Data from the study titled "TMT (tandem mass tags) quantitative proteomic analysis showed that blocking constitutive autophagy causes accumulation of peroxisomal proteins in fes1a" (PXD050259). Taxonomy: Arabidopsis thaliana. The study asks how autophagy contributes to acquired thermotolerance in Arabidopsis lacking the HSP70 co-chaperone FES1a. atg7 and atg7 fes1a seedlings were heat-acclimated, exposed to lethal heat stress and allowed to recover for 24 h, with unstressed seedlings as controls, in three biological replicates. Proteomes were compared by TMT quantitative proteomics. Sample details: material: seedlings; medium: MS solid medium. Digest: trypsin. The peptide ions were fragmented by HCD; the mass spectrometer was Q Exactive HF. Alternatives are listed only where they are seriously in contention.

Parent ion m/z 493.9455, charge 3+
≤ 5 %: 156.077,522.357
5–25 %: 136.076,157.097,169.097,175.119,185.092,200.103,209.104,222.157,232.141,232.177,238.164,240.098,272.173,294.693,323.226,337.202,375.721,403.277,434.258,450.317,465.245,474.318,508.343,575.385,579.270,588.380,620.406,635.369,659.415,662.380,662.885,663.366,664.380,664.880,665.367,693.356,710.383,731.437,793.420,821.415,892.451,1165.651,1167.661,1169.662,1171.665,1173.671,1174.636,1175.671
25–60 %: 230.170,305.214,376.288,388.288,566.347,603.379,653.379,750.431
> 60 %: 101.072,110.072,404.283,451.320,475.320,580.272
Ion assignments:
y1 +K[TMTpro]	451.320
y2 +H	588.380
y2(2+)	294.693
y3 +A	659.415
b1 +[TMTpro]-C[Carbamidomethyl]	465.245
b2 +D	580.272
b3 +L	693.356
b4 +Q	821.415
b5 +A	892.451
a3	665.367
a4	793.420
imm Q	101.072
imm H	110.072
intact tag	305.214
Best match: [TMTpro]-C[Carbamidomethyl]DLQAHK[TMTpro]
P(correct): 0.99
Modified residues: a TMTpro tag on the N-terminus, carbamidomethylation on C1 and a TMTpro tag on K7 | Calculated mass: 1478.8161 Da | Matched intensity: 42% | Bond coverage: 6 of 6 | Measured neutral mass: 1478.815 Da | Order not fixed by the main ion series: none